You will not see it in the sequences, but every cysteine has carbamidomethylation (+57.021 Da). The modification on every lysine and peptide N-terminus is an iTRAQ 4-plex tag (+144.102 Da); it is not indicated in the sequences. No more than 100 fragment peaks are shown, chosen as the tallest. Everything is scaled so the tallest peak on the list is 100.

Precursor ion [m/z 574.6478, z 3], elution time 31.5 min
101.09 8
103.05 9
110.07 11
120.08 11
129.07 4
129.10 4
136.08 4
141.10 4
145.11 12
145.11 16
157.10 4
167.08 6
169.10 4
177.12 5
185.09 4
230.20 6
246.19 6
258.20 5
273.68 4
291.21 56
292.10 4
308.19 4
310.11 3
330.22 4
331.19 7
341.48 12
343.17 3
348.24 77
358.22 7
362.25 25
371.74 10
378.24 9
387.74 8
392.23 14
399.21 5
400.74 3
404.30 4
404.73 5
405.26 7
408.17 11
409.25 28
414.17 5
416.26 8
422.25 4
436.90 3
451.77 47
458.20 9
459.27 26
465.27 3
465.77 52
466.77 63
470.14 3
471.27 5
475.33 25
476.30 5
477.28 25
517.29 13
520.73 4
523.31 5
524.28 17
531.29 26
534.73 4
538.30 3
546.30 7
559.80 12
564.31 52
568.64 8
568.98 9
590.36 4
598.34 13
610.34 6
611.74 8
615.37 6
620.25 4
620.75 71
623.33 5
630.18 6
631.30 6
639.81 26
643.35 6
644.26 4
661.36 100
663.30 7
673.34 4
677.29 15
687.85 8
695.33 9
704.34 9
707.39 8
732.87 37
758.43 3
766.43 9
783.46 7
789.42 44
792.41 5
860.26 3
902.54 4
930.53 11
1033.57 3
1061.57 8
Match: ISNRPAFMPSEGK
Certainty: 0.50
Not ruled out: LSNRPAFMPSEGK [0.50]
Fragment matches for the first candidate: 120.08 [imm F]; 141.10 [int(PA-CO)]; 157.10 [int(PS-CO)]; 167.08 [int(PS-H2O)]; 169.10 [int(PA)]; 185.09 [int(PS)]; 230.20 [a1]; 258.20 [b1]; 291.21 [y1]; 308.19 [b4++]; 331.19 [y5++]; 348.24 [y2]; 392.23 [b6++]; 459.27 [b3]; 465.77 [b7++]; 477.28 [y3]; 531.29 [b8++]; 546.30 [y4-H2O]; 564.31 [y4]; 568.64 [precursor-H2O+++]; 568.98 [precursor-NH3+++]; 598.34 [b4-NH3]; 615.37 [b4]; 623.33 [b10++]; 643.35 [y5-H2O]; 661.36 [y5]; 687.85 [b11++]; 732.87 [y12++]; 766.43 [b6-NH3]; 783.46 [b6]; 792.41 [y6]; 902.54 [a7]; 930.53 [b7]; 1033.57 [a8]; 1061.57 [b8]

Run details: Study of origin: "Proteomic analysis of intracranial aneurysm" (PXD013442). Species: Homo sapiens. Experimental condition: material: brain vessel tissue; groups in itraq mix: control and three intracranial aneurysm subgroups (pooled). Proteolysis: trypsin. Mass spectrometer LTQ Orbitrap, fragmentation HCD.